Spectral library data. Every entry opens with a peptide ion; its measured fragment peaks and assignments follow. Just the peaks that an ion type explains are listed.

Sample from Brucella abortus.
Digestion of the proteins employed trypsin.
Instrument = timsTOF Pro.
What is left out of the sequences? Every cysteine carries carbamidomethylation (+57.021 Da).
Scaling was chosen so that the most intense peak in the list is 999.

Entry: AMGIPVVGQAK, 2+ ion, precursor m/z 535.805
260.105;76 b(3) / 349.710;44 y(7)^2 / 373.195;107 b(4) /
403.227;76 y(4) / 502.297;43 y(5) / 668.386;46 b(7) /
698.419;999 y(7) / 868.526;81 y(9)
Reliability: near certain, 99%

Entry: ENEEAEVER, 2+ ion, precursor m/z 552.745
304.161;204 y(2) / 355.121;75 b(3)-H2O / 403.231;346 y(3) /
444.175;97 int(NEEA) / 484.168;81 b(4)-H2O / 502.182;81 b(4) /
514.260;199 y(4)-H2O / 532.274;489 y(4) / 544.237;66 prec-NH3^2 /
603.309;999 y(5) / 714.340;176 y(6)-H2O / 843.382;164 y(7)-H2O /
861.392;409 y(7) / 958.424;53 y(8)-NH3
Reliability: near certain, 99%

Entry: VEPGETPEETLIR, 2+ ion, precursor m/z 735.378
284.125;40 int(EPG) / 385.172;31 int(PGET) / 470.756;38 y(8)-H2O^2 /
612.326;63 y(11)-H2O^2 / 612.817;27 y(11)-NH3^2 / 613.284;23 b(6) /
621.325;502 y(11)^2 / 631.384;19 y(5) / 857.473;17 y(7) /
1087.560;19 y(9) / 1144.583;17 y(10) / 1241.640;999 y(11)
Reliability: near certain, 99%